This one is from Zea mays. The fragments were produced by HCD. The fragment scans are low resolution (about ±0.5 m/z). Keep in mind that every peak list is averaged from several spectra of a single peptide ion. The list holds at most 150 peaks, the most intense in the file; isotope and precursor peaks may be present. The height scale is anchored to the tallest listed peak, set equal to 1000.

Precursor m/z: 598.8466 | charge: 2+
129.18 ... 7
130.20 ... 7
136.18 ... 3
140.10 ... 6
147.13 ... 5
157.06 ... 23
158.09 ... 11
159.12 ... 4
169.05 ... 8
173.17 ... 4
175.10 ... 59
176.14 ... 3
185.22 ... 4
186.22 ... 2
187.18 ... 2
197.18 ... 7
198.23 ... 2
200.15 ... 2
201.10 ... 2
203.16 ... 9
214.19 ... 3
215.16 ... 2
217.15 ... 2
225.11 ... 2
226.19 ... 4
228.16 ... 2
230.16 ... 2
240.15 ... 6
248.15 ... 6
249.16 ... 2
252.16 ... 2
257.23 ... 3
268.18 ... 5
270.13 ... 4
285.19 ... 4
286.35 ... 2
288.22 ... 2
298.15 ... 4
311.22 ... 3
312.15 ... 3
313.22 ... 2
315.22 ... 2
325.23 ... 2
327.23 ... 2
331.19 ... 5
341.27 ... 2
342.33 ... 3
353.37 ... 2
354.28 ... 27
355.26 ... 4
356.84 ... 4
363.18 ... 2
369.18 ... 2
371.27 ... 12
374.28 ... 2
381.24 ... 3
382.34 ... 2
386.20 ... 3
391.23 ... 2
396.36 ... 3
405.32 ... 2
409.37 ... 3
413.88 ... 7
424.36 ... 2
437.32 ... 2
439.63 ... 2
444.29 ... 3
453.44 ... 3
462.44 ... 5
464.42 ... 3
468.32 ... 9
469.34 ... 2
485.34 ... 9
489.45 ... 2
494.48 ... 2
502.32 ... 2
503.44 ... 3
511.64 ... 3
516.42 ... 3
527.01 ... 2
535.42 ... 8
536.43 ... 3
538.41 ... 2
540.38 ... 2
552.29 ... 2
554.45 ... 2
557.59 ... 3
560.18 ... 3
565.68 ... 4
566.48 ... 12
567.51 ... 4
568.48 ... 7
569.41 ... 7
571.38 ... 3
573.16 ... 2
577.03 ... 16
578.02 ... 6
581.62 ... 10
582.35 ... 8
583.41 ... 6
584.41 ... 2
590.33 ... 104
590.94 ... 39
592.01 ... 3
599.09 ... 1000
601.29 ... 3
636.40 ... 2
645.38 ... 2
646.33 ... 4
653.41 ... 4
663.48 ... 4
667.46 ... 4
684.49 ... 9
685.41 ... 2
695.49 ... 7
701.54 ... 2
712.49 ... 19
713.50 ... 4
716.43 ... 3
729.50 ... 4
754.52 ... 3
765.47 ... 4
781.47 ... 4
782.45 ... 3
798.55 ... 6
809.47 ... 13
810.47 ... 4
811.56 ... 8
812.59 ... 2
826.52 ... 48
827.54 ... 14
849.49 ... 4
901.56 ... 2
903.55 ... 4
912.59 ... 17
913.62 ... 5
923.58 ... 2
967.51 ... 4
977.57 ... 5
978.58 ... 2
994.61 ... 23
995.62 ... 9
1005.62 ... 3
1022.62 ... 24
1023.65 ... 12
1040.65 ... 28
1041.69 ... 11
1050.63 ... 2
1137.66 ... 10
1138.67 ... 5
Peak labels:
129.18,a1+
175.10,y1+
268.18,b2-NH3+
285.19,b2+
354.28,y3-NH3+
355.26,y3-NH3+ M+1
369.18,b3-NH3+
371.27,y3+
386.20,b3+
582.35,b5-NH3+
684.49,a6+
809.47,b7-NH3+
810.47,b7-NH3+ M+1
811.56,y7+
812.59,y7+ M+1
826.52,b7+
827.54,b7+ M+1
912.59,y8+
913.62,y8+ M+1
923.58,b8+
994.61,a9+
1005.62,b9-NH3+
1022.62,b9+
1023.65,b9+ M+1
1040.65,y9+
1041.69,y9+ M+1
Potential peptides: {"RQTVNLNPVR": 0.99}
Modified residues: none
Molecular formula: C50H89N19O15
Bonds covered: 6 of 9
Order taken from the database: V4-N7